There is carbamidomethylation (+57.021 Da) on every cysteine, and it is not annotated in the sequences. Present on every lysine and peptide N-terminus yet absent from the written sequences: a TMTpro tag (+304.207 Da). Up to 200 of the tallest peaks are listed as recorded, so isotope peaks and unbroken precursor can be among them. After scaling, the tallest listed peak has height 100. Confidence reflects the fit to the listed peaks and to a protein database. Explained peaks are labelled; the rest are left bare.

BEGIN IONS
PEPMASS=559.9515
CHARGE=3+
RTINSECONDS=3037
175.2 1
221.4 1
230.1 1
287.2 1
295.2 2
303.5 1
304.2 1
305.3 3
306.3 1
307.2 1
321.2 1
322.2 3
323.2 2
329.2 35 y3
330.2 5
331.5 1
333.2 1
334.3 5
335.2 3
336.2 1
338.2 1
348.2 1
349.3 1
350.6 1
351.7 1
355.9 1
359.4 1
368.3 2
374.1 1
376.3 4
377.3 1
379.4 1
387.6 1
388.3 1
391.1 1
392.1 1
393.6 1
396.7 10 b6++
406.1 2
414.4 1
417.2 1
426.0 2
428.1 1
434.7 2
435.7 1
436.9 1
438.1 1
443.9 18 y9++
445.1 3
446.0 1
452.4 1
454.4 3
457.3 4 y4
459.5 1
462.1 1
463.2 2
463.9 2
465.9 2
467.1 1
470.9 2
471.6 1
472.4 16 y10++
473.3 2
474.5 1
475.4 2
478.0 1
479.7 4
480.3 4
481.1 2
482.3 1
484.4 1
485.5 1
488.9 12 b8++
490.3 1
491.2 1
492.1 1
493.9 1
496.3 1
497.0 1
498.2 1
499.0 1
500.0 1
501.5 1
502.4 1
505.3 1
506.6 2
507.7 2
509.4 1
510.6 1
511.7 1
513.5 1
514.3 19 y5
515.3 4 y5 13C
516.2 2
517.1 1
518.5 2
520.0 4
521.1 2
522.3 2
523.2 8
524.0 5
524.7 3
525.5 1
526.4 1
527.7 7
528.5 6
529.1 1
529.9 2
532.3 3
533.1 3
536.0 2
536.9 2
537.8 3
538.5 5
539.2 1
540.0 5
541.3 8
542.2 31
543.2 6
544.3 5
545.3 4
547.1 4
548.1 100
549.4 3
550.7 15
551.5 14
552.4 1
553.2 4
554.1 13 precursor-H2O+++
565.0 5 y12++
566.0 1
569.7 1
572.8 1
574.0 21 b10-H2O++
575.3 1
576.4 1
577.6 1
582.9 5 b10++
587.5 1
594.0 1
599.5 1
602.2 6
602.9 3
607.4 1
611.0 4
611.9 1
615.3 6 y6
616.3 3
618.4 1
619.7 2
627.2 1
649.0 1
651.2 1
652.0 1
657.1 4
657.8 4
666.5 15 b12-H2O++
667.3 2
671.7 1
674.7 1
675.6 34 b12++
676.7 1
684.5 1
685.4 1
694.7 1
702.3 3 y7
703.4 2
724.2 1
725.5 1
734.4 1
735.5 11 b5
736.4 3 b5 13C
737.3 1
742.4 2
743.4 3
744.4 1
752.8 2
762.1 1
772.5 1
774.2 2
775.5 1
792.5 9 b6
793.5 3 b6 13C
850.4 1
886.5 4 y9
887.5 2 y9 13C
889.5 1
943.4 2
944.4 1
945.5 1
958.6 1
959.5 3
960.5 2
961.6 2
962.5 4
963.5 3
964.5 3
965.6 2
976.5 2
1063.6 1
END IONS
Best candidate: TGSGQGPSSTGQPGR
Conf.: 0.99
PTMs: only the fixed ones
Chemical formula: C61[13C]7H113N21[15N]2O26
Error: -4.5 ppm
Intensity explained: 34%
Bond coverage: 8 of 14
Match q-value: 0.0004
Protein's organism: Homo sapiens
Measured neutral mass: 1676.833 Da
Residues whose order the peaks leave open: T1-S3, G4-Q5, P7-S8, P13-R15

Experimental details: Sample species: Homo sapiens. The enzyme used for digestion was trypsin. Spectra from Orbitrap Fusion, fragmentation method CID. Fragment m/z values are accurate only to about 0.5.